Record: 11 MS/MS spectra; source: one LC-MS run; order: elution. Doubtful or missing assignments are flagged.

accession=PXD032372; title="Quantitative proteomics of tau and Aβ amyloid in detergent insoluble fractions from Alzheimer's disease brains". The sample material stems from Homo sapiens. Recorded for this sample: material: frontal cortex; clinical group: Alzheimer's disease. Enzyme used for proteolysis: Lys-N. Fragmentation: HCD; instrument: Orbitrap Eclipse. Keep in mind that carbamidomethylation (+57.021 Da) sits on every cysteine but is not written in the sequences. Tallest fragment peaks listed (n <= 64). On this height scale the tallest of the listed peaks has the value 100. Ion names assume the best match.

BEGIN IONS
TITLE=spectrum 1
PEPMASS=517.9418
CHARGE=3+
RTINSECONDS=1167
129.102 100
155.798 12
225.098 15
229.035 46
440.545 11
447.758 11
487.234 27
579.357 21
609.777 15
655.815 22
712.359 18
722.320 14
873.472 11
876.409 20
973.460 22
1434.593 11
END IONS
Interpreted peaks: {"y7": 722.320, "y9 +GP": 876.409, "y10 +P": 973.460, "y10²⁺": 487.234, "y13²⁺ +ISH": 655.815, "y14²⁺ +I": 712.359, "b5": 579.357}
Likeliest peptide: KIISHPGPSSESKGQ, probability 90%

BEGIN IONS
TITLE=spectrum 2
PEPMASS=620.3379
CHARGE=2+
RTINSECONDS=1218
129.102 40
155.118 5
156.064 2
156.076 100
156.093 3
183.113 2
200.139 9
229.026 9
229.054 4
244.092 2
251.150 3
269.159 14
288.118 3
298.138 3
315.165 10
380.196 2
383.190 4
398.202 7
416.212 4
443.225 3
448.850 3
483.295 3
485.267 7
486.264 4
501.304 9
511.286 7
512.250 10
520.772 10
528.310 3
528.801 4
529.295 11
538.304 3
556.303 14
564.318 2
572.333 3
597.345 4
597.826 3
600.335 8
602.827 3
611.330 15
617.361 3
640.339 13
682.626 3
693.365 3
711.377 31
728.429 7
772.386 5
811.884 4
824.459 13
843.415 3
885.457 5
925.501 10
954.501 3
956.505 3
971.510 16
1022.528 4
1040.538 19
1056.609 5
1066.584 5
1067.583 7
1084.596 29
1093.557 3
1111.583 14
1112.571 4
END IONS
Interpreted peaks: {"y1 +H": 156.076, "y2 +L": 269.159, "y3 +E": 398.202, "y4 +N": 512.250, "y5 +K": 640.339, "y6 +A": 711.377, "y7 +I": 824.459, "y8 +T": 925.501, "y9 +D": 1040.538, "y9²⁺": 520.772, "y10 +A": 1111.583, "b2 +KA": 200.139, "b3 +D": 315.165, "b4 +T": 416.212, "b5 +I": 529.295, "b6 +A": 600.335, "b7 +K": 728.429, "b9 +NE": 971.510, "b9²⁺": 486.264, "b10 +L": 1084.596, "y2-H2O": 251.150, "y3-H2O": 380.196, "y6-H2O": 693.365, "y9-H2O": 1022.528, "y10-H2O": 1093.557, "b2-NH3": 183.113, "b3-NH3": 298.138, "b5-H2O": 511.286, "b10-H2O": 1066.584, "b10-NH3": 1067.583, "a5": 501.304, "a10": 1056.609, "parent-H2O²⁺": 611.330, "int NE": 244.092, "int ADT": 288.118, "int AKNE": 443.225, "int KNEL": 485.267}
Likeliest peptide: KADTIAKNELH, probability 99%

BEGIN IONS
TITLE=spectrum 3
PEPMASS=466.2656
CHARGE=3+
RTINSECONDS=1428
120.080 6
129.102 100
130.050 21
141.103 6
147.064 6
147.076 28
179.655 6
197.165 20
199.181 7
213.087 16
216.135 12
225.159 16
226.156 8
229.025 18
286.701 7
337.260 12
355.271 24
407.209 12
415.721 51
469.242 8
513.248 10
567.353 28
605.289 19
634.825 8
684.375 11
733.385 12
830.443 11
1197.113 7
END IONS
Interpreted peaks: {"y1 +Q": 147.076, "y5": 605.289, "y6 +K": 733.385, "y7 +P": 830.443, "y7²⁺": 415.721, "b3 +KLI": 355.271, "b5 +PD": 567.353, "y1-NH3": 130.050, "y7-NH3²⁺": 407.209, "y9-NH3²⁺": 513.248, "b2-NH3": 225.159, "b3-H2O": 337.260, "int PD": 213.087, "int SK": 216.135, "int PK": 226.156, "int PKNE": 469.242}
Likeliest peptide: KLIPDPKNESKQ, probability 90%

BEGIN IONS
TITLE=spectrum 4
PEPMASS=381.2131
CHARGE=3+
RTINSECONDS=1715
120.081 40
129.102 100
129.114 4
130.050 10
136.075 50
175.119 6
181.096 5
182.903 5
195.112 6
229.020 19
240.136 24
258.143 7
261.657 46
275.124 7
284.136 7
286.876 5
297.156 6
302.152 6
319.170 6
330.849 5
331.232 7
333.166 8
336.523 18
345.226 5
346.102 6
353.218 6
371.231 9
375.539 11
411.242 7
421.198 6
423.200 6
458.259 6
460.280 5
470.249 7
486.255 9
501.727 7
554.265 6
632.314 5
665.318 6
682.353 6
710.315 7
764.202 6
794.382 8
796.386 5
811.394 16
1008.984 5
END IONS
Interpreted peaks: {"y3 +KIA": 331.232, "b2²⁺ +KK": 129.102, "b5 +YFD": 682.353, "b6 +E": 811.394, "b7²⁺ +K": 470.249, "b5-NH3²⁺": 333.166, "parent-NH3³⁺": 375.539, "int EK": 258.143, "int DEKI": 486.255, "F immonium": 120.081, "Y immonium": 136.075}
Likeliest peptide: KKYFDEKIA, probability 99%

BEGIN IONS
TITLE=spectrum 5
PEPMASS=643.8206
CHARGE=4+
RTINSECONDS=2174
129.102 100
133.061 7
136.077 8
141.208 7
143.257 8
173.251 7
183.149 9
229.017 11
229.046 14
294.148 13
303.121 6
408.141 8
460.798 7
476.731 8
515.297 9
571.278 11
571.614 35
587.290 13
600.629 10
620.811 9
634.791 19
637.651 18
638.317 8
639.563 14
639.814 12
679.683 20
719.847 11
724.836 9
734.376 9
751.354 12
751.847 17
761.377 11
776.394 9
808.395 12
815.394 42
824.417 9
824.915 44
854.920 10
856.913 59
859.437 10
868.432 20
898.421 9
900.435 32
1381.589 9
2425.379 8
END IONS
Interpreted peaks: {"y5": 587.290, "y5²⁺": 294.148, "y7 +DI": 815.394, "y8²⁺ +H": 476.731, "y14²⁺": 854.920, "y15²⁺ +S": 898.421, "y17³⁺ +IK": 679.683, "parent-NH3⁴⁺": 639.563, "Y immonium": 136.077, "parent-NH3⁴⁺ iso1": 639.814}
Likeliest peptide: KYEDIKSKEEQELHDIHSTRS, probability 90%

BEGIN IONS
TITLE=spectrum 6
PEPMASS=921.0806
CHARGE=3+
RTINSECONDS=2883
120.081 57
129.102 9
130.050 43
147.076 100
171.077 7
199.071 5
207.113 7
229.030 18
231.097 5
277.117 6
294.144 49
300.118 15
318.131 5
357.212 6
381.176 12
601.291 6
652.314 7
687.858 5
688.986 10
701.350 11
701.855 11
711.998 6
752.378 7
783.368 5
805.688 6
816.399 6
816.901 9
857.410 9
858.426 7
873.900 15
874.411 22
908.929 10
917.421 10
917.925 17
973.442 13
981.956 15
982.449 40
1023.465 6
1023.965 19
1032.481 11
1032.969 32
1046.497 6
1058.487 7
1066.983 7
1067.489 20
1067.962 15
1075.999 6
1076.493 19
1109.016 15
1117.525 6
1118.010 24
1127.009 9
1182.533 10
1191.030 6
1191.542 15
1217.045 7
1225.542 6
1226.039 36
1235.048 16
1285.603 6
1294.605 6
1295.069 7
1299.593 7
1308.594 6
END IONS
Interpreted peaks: {"y1 +Q": 147.076, "y2 +F": 294.144, "y3 +S": 381.176, "b3 +KDI": 357.212, "b9": 917.421, "b12²⁺ +RGA": 601.291, "b14²⁺ +TV": 701.350, "b16²⁺ +TE": 816.399, "b17²⁺ +D": 873.900, "b19²⁺ +SE": 981.956, "b20²⁺ +T": 1032.481, "b21²⁺ +S": 1075.999, "b23²⁺ +TE": 1191.030, "y1-NH3": 130.050, "y2-NH3": 277.117, "b13-NH3": 1285.603, "b19-NH3²⁺": 973.442, "b20-H2O²⁺": 1023.465, "b20-NH3²⁺": 1023.965, "b21-H2O²⁺": 1066.983, "b22-NH3²⁺": 1118.010, "b24-H2O²⁺": 1225.542, "b24-NH3²⁺": 1226.039, "int TE": 231.097, "int SET-H2O": 300.118, "int SET": 318.131, "F immonium": 120.081, "b14²⁺ iso1": 701.855, "b16²⁺ iso1": 816.901}
Likeliest peptide: KDITGGSEERGATVTEDSETSTESFQ, probability 90%

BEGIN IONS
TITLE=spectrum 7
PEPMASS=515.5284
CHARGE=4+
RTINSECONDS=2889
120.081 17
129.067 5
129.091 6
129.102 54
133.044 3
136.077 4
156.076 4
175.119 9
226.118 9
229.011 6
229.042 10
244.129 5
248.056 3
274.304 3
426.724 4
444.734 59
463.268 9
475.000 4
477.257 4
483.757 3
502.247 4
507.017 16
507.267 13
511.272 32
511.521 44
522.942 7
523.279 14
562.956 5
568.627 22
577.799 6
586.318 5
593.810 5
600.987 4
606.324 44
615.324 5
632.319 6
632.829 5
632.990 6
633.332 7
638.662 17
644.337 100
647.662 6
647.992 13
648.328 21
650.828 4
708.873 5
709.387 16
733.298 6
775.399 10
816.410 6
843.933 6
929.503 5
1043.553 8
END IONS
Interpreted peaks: {"y1 +R": 175.119, "y8²⁺": 444.734, "y9²⁺ +D": 502.247, "y11²⁺ +LF": 632.319, "y13³⁺ +FR": 522.942, "y14³⁺ +H": 568.627, "y14⁴⁺": 426.724, "y15³⁺ +L": 606.324, "y16³⁺ +N": 644.337, "b9²⁺": 586.318, "y13-NH3²⁺": 775.399, "b2-NH3": 226.118, "parent-NH3⁴⁺": 511.272, "F immonium": 120.081, "parent-NH3⁴⁺ iso1": 511.521}
Likeliest peptide: KNLHFRLFDVGGQRSER, probability 99%

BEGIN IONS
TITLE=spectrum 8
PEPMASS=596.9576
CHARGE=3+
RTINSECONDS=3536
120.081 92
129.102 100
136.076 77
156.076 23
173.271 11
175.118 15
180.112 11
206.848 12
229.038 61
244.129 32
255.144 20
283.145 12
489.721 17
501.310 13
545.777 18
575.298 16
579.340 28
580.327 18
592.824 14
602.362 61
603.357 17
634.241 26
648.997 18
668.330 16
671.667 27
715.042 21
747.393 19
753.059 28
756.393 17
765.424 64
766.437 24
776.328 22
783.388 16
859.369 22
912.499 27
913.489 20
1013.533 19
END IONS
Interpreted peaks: {"y4": 501.310, "y5 +T": 602.362, "y6 +Y": 765.424, "y7 +F": 912.499, "y8 +T": 1013.533, "b5": 634.241, "b7 +AA": 776.328, "b8-H2O": 859.369, "int AAT": 244.129, "F immonium": 120.081, "Y immonium": 136.076}
Likeliest peptide: KEM(ox)NDAATFYTNRVL, probability 90%

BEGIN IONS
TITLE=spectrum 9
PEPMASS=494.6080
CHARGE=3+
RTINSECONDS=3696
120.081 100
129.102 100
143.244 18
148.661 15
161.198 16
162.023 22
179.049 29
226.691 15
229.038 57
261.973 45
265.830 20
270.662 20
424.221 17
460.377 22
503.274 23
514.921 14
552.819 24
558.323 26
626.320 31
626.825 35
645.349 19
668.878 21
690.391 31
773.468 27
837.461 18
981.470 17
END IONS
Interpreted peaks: {"y6": 690.391, "y7 +F": 837.461, "y12²⁺": 626.825, "b6": 558.323, "b7 +S": 645.349, "b10²⁺ +FGR": 503.274, "b11²⁺ +V": 552.819, "b12²⁺ +M(ox)": 626.320, "b6-H2O²⁺": 270.662, "F immonium": 120.081}
Likeliest peptide: KTLGTGSFGRVM(ox)LV, probability 90%

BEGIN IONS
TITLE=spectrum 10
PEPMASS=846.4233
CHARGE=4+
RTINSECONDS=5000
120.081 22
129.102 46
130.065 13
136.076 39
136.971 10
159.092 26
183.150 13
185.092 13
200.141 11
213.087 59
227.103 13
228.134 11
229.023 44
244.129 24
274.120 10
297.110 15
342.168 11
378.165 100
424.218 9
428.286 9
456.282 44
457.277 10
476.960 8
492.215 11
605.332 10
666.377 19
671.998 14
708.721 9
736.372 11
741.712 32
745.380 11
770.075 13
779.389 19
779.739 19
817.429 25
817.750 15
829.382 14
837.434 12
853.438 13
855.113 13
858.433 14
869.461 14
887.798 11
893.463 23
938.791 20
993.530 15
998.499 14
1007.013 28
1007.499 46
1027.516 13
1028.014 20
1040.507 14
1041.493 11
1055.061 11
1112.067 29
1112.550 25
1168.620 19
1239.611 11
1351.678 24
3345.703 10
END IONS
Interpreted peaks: {"y3 +PDF": 378.165, "y4 +N": 492.215, "b2 +KD": 244.129, "b4 +LV": 456.282, "b19²⁺": 1007.013, "b21²⁺ +PL": 1112.067, "b21³⁺": 741.712, "b22²⁺ +I": 1168.620, "b23³⁺ +N": 817.429, "b24³⁺ +L": 855.113, "b25³⁺ +D": 893.463, "y19-NH3²⁺": 1041.493, "b2-NH3": 227.103, "b19-NH3²⁺": 998.499, "a4": 428.286, "F immonium": 120.081}
Likeliest peptide: KDLVPDNSKTADNATKNAEPLINLDVNNPDF, probability 90%

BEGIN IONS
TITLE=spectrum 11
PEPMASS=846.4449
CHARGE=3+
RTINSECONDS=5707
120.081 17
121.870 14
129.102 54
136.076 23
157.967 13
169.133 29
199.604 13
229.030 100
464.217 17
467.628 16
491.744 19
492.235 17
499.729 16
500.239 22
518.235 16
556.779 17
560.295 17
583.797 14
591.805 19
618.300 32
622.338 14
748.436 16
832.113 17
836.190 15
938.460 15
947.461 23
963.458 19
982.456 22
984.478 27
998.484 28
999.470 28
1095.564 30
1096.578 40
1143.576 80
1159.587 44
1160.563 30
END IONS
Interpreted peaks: {"y5": 618.300, "y8 +TLD": 947.461, "y10 +PV": 1143.576, "b10²⁺": 464.217, "b11 +A": 998.484, "b13²⁺ +IA": 591.805, "y22-H2O²⁺": 1095.564}
Likeliest peptide: KNSGM(ox)PPGAAAIAVLPVTLDTPMNR, probability 70%; KNSGMPPGAAAIAVLPVTLDTPM(ox)NR, probability 15%